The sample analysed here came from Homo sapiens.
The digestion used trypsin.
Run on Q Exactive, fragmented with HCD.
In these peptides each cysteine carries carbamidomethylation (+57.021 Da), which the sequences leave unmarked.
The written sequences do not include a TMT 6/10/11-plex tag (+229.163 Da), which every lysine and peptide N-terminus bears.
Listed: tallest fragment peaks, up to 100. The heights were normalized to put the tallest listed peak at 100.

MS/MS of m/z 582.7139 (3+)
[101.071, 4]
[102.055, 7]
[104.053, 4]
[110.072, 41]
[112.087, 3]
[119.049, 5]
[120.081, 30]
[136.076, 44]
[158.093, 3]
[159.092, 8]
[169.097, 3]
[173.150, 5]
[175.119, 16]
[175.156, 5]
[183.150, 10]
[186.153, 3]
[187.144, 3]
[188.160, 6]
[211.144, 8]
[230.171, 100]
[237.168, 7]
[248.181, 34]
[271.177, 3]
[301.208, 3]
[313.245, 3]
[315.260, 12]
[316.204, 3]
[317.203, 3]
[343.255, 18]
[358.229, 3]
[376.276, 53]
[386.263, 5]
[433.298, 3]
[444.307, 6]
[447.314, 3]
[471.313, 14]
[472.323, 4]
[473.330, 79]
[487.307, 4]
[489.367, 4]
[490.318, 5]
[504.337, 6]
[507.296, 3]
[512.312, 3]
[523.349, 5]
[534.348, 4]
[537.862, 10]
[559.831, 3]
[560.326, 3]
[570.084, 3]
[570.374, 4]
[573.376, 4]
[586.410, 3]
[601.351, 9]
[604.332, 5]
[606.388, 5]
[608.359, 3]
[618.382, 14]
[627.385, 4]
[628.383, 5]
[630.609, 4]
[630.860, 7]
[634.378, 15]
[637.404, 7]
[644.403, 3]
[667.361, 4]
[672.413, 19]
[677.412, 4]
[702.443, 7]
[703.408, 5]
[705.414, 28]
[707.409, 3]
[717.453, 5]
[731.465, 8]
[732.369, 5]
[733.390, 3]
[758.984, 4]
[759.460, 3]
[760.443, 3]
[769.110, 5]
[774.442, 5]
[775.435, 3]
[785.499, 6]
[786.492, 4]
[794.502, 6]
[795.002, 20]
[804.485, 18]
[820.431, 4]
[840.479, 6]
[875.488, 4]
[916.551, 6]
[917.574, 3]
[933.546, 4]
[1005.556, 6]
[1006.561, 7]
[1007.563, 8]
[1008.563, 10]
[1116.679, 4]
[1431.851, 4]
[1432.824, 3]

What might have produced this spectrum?
1) LTLDLMKPK, probability 99%

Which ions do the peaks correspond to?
{"y(1)": 376.276, "y(2)": 473.330, "y(2)++": 237.168, "y(5)++": 537.862, "y(8)++": 702.443, "b(1)": 343.255, "b(2)": 444.307, "b(4)": 672.413, "b(5)": 785.499, "b(6)": 916.551, "b(7)++": 637.404, "b(8)-NH3++": 677.412, "a(1)": 315.260, "imm(M)": 104.053, "whole tag": 230.171}

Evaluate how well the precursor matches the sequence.
Since the calculated m/z is 582.7104, the error works out to +6.0 ppm.

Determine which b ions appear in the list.
b1, b2, b4, b5, b6 and b7.

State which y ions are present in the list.
y1, y2, y5 and y8.

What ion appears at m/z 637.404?
You are looking at b(7)++ at m/z 637.404, which corresponds to the first 7 residues (LTLDLMK), charge 2+.